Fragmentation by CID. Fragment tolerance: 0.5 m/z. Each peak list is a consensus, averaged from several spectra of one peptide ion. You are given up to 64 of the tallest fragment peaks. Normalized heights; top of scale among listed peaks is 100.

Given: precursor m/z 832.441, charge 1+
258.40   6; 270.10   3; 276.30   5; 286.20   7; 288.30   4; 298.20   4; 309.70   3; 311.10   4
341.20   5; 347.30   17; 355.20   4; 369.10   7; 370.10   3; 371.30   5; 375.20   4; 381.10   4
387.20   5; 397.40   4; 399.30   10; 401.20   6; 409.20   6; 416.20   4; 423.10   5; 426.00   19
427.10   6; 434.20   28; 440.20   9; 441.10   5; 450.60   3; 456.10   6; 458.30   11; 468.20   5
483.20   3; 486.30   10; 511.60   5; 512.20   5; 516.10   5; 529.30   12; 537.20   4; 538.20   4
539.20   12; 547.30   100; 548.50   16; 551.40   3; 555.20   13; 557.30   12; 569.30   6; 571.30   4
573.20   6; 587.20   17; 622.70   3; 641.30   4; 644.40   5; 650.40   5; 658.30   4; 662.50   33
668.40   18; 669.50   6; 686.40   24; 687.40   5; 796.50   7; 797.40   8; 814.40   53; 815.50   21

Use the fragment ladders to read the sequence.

Precursor record: m/z 832.441 | charge 1+ | neutral mass 831.434 Da.

Beginning at water plus a proton (19.018), read the y ions from the C-terminus:
y? 347.30: +328.28 = a gap (residues unknown)
y? 434.20: +86.90 = S
y? 547.30: +113.10 = L/I
y? 662.50: +115.20 = D
End of the y ladder to MH+: 169.94 = tentatively A + V, or G + L/I, order unknown

b ions read from the N-terminal end; the starting point is a proton (1.007):
b? 399.30: +398.29 = a gap (residues unknown)
b? 486.30: +87.00 = S
b? 557.30: +71.00 = A
b? 686.40: +129.10 = E
Spacing between the final b ion and MH+ minus water: 128.03 = K/Q

From these steps alone: [169.94 Da]DLSAE(K/Q). Read L as L or I.

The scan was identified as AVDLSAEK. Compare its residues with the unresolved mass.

- AV: calculated 170.106, observed 169.94
The whole peptide comes to 831.434 Da, against 831.434 measured.

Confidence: 99%
Ions assigned:
| m/z | ion |
|---|---|
| 347.30 | y(3) |
| 399.30 | b(4) |
| 434.20 | y(4) |
| 458.30 | a(5) |
| 486.30 | b(5) |
| 529.30 | a(6) or y(5)-H2O |
| 547.30 | y(5) |
| 557.30 | b(6) |
| 662.50 | y(6) |
| 668.40 | b(7)-H2O |
| 669.50 | b(7)-H2O isotope |
| 686.40 | b(7) |
| 687.40 | b(7) isotope |
| 814.40 | precursor-H2O |